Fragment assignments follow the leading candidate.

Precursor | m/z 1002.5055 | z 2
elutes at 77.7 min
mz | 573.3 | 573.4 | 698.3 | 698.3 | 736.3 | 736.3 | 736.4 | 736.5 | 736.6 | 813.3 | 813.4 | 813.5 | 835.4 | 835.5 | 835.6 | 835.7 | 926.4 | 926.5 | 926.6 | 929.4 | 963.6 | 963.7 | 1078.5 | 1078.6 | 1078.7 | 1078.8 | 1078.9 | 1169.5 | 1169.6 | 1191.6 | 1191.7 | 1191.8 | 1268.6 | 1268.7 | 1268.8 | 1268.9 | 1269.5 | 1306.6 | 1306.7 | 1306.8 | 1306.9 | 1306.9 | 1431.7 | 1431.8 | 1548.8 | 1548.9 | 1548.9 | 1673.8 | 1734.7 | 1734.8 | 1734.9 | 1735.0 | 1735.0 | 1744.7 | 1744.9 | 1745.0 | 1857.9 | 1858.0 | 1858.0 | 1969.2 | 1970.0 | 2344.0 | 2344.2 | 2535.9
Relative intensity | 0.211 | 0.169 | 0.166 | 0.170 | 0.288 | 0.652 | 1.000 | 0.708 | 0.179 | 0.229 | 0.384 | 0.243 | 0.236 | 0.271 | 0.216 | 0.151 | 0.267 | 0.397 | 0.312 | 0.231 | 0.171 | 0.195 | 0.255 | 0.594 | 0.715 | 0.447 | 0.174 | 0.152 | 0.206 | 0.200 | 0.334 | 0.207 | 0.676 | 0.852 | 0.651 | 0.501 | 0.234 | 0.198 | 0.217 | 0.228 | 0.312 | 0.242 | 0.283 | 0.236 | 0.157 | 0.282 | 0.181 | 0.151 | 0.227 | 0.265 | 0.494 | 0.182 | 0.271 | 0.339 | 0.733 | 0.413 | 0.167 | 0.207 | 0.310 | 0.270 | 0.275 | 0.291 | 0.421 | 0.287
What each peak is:
ion	m/z
y5	573.3
y6 +Y	736.4
y7 +V	835.5
y8 +Q	963.7
y9 +D	1078.7
y10 +I	1191.7
y11 +D	1306.9
y13 +NQ	1548.9
y15 +DA	1734.9
b6	698.3
b7 +D	813.4
b8 +I	926.5
b10 +DQ	1169.6
b11 +V	1268.7
b12 +Y	1431.7
b14 +NQ	1673.8
b15 +A	1744.9
b16 +I	1858.0
Best match: [Carbamidomethyl]-VIDANQDIDQVYNQAIK
Match probability: 0.75
Close rivals: something unlisted, probability 0.25
Precursor neutral mass: 2002.996 Da

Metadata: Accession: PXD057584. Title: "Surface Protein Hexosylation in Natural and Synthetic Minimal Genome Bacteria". Organisms in this study: Mycoplasmoides genitalium G37 and Mycoplasma mycoides subsp. capri str. GM12. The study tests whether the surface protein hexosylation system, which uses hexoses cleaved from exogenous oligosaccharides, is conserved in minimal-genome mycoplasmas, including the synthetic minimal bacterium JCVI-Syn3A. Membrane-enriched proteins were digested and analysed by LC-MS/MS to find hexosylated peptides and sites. Stationary-phase cells grown in SP4 with maltose, PBS-washed, osmotically lysed, membranes pelleted at 36,000 x g; Rapigest, reduction/alkylation, trypsin/Lys-C digest, C18 cleanup; nanoLC C18 on Orbitrap Velos Pro, top-18 CID DDA. Experimental condition: strain: JCVI-Syn3A; material: membrane-enriched cell fraction; genotype: synthetic minimal genome; medium: SP4 medium with 3 mg/mL maltose; time: stationary phase; extract: trypsin/Lys-C digest, C18 cleanup. Protease for the digest: trypsin. Instrument used: LTQ Orbitrap Velos Pro. Fragment tolerance: 0.5 m/z.